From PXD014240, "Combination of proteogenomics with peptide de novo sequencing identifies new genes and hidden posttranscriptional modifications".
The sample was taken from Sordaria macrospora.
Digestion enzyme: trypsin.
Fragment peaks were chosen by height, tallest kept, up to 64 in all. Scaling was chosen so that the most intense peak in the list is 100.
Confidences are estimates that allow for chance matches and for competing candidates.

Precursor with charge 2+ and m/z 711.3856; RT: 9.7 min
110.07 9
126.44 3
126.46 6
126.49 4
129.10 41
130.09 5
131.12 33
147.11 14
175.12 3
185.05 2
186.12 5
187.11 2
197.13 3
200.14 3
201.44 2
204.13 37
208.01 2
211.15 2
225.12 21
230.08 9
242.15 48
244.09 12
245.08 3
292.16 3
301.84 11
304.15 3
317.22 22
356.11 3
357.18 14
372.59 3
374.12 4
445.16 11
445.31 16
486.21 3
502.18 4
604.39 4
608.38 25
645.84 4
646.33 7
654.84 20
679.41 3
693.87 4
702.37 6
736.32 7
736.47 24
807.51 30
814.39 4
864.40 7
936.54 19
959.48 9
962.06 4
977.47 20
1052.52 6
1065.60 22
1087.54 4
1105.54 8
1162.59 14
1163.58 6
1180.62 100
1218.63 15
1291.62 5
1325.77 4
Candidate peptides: {"IQDEEAKYKLGK": 0.99}
Mods: none
Elemental formula: C63H104N16O21
Monoisotopic mass: 1420.7562 Da
Protein match: 40S ribosomal protein S4 (SMACR_05267, A0A8S9A292)
Residues: 114-125
Neutral mass: 1420.757 Da
Stretches of unproven order: none
Matched peaks: y(1)-18 = 129.10, y(1)-17 = 130.09, y(1) = 147.11, y(2)-18 = 186.12, y(2)-17 = 187.11, y(2) = 204.13, b(2)-17 = 225.12, b(2) = 242.15, int. QD = 244.09, int. DE = 245.08, int. KY = 292.16, y(3) = 317.22, int. DEE-18 = 356.11, b(3) = 357.18, int. DEE = 374.12, int. DEEA = 445.16, y(4) = 445.31, int. QDEE = 502.18, y(5) = 608.38, y(11)-18^2 = 645.84, y(11)-17^2 = 646.33, y(11)^2 = 654.84, y(6) = 736.47, y(7) = 807.51, b(7) = 814.39, y(8) = 936.54, y(9) = 1065.60, b(9)-18 = 1087.54, b(9) = 1105.54, y(10)-18 = 1162.59, y(10)-17 = 1163.58, y(10) = 1180.62, b(10) = 1218.63